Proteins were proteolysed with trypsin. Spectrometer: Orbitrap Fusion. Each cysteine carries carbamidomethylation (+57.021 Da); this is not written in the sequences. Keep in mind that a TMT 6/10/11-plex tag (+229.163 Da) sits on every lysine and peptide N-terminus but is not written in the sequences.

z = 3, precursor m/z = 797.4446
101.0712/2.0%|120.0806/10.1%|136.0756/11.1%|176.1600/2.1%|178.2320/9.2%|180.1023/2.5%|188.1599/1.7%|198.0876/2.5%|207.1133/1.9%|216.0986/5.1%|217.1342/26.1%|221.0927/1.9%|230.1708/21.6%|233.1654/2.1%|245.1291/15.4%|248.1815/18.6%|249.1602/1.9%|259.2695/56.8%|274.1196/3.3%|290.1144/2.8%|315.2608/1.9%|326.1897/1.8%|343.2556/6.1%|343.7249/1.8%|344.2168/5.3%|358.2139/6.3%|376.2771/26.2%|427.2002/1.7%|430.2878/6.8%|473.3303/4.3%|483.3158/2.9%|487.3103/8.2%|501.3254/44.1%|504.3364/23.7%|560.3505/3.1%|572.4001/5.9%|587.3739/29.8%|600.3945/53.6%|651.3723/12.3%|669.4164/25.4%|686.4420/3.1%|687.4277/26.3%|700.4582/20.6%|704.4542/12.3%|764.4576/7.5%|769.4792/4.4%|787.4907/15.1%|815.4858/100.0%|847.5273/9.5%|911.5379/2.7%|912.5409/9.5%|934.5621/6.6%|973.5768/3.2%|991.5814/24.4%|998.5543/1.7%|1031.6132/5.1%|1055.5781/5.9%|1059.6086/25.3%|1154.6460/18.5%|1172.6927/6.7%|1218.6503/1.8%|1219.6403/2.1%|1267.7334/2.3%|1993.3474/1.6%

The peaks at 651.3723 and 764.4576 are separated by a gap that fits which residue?
Subtraction gives 113.0853, which matches the residue mass of leucine or isoleucine (L/I) (113.0841).

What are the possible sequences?
LSAVSQPFLYGSFLM[Oxidation]QK (confidence 99%)

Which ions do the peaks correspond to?
101.0712: Imm-Q
120.0806: Imm-F
136.0756: Imm-Y
198.0876: int(SQ-18)
216.0986: int(SQ)
217.1342: int(PF-28)
221.0927: int(YG)
230.1708: intact tag
245.1291: int(PF)
315.2608: a1
326.1897: y3^2
343.2556: b1
358.2139: int(PFL)
376.2771: y1
430.2878: b2
473.3303: a3
483.3158: b3-18
487.3103: y2-17
501.3254: b3
504.3364: y2
572.4001: a4
587.3739: y3-64
600.3945: b4
651.3723: y3
669.4164: b5-18
687.4277: b5
700.4582: y4-64
764.4576: y4
787.4907: a6
815.4858: b6
847.5273: y5-64
912.5409: b7
934.5621: y6-64
991.5814: y7-64
998.5543: y6
1031.6132: a8
1055.5781: y7
1059.6086: b8
1154.6460: y8-64
1172.6927: b9
1218.6503: y8
1267.7334: y9-64

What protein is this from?
DNA repair protein RecO (recO, P42095), residues 46 to 62.

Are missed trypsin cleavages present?
Count: 0.

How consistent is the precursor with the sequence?
Against the calculated m/z of 797.4447, the error is -0.1 ppm.